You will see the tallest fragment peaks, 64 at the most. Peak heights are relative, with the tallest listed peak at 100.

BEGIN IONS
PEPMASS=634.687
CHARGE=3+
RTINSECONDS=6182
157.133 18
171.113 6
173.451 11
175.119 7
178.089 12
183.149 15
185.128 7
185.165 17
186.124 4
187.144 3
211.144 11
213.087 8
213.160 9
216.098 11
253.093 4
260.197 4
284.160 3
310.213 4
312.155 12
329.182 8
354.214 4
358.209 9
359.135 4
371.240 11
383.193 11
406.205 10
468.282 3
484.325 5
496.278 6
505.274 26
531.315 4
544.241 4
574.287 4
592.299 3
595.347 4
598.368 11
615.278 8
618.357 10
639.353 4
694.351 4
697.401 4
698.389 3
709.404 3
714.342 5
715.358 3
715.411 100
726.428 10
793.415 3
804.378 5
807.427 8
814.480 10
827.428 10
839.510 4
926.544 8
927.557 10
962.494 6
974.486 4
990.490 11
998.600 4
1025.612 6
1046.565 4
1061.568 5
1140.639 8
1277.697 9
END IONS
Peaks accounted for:
* 175.119 = y1 +R
* 406.205 = y4 +SSG
* 505.274 = y5 +V
* 618.357 = y6 +I
* 715.411 = y7 +P
* 358.209 = y7++
* 814.480 = y8 +V
* 927.557 = y9 +I
* 998.600 = y10 +A
* 213.160 = b2 +LV
* 592.299 = b5 +ESY
* 804.378 = b7 +PD
* 974.486 = b9 +VA
* 697.401 = y7-H2O
* 698.389 = y7-NH3
* 574.287 = b5-H2O
* 185.165 = a2
* 171.113 = internal-VA
* 183.149 = internal-PI-CO
* 211.144 = internal-PI
* 213.087 = internal-PD
* 310.213 = internal-IVP
* 312.155 = internal-PDV
* 383.193 = internal-PDVA
* 496.278 = internal-PDVAI
* 595.347 = internal-PDVAIV
Best candidate: LVESYPDVAIVPIVSSGR with an M+1 precursor, probability 90%
Modified residues: none
Monoisotopic mass: 1900.0306 Da
Cleavages seen: 11 of 17
Neutral mass: 1901.039 Da (M+1 peak)
Order not shown by the fragments: L1-V2, E3-Y5, P6-D7, S15-G17
Probable second peptide in the scan: AISQLIHDVSIQNLPVR, charge 3, m/z 635.03; its peaks: b2 185.128, y3 371.240, y4 484.325, y5 598.368, y6 726.428, y7 839.510, y8 926.544, y9 1025.612, y10 1140.639, y11 1277.697

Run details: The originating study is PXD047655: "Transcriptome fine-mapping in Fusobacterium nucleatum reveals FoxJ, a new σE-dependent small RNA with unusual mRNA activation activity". The sample was obtained from Fusobacterium nucleatum subsp. nucleatum ATCC 23726. Recorded for this sample: strain: ATCC 23726; material: cells; genome: NZ_CP028109.1. Peptides were produced with trypsin as the protease. Instrument = Orbitrap Fusion; fragmentation = HCD.